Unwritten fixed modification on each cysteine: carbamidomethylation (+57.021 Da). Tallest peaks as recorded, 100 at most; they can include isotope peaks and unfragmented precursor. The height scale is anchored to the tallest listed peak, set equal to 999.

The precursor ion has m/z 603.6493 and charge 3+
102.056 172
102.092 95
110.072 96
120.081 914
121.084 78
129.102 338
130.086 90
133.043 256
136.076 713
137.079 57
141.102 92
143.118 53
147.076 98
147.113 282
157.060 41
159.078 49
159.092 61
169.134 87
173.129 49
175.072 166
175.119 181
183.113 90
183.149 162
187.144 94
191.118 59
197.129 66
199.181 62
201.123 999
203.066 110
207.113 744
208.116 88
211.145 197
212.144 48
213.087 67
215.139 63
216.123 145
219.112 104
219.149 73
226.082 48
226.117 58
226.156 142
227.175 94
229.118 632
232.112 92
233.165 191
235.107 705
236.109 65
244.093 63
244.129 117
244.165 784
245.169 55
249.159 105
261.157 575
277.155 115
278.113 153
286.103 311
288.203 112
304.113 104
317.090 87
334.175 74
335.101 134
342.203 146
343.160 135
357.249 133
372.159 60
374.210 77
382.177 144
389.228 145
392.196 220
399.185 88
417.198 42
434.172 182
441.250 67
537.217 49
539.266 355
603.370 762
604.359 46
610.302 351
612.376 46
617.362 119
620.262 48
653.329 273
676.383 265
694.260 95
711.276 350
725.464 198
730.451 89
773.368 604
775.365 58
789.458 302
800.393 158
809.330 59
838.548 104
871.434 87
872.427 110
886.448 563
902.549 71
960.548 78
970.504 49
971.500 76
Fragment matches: y1 +K 147.113, y2 +P 244.165, y3 +L 357.249, y5 +M(+15.99)L 617.362, y6 +L 730.451, y8 +TE 960.548, b2 +DL 229.118, b3 +I 342.203, y1-H2O 129.102, y1-NH3 130.086, y2-H2O 226.156, a2 201.123, internal-LM(+15.99)L 374.210, imm E 102.056, imm F 120.081, imm F isotope 121.084, y2 isotope 245.169
What it could be: {"DLIFSDSATELM(+15.99)LLPK": "secure, 99%"}
Intensity explained: 27% | Cleavages seen: 8 of 15 | Protein's organism: Danio rerio | Neutral mass: 1807.926 Da | Residues whose order the peaks leave open: D1-L2, F4-A8, T9-E10, M12-L13

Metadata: Sample organism: Danio rerio. Experimental condition: material: larval heads. The protein sample was treated with trypsin for digestion. For these measurements the instrument was Q Exactive. Fragment peaks have been charge-reduced to 1+ wherever their charge could be determined.